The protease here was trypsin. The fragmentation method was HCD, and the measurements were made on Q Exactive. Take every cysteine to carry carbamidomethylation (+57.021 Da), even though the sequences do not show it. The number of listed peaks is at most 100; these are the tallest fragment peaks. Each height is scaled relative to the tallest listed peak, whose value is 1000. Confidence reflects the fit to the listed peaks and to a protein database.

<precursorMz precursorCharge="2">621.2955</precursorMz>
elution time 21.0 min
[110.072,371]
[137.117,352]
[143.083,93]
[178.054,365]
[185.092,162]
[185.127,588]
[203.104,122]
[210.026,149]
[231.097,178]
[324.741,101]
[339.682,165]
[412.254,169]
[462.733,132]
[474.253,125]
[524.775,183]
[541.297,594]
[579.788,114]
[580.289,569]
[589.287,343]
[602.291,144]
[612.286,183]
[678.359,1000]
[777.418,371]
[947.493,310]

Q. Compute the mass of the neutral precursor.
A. It is 1240.576 Da, since (m/z − 1.00728) × 2 gives that value.

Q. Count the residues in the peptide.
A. 10 amino acid residues.

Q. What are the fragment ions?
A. 185.13 = y1 | 412.25 = y3 | 541.30 = y4 | 678.36 = y5 | 339.68 = y5(2+) | 777.42 = y6 | 462.73 = y7(2+) | 231.10 = b2 | 947.49 = y8-64 | 203.10 = a2 | 612.29 = precursor-18(2+) | 110.07 = imm(H)

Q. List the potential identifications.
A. ETSM(+15.99)VHELNR(+10.01)
Probability correct: 99%
Also possible: n/a

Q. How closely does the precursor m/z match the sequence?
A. Theory gives m/z 621.2946; the error is then +1.5 ppm.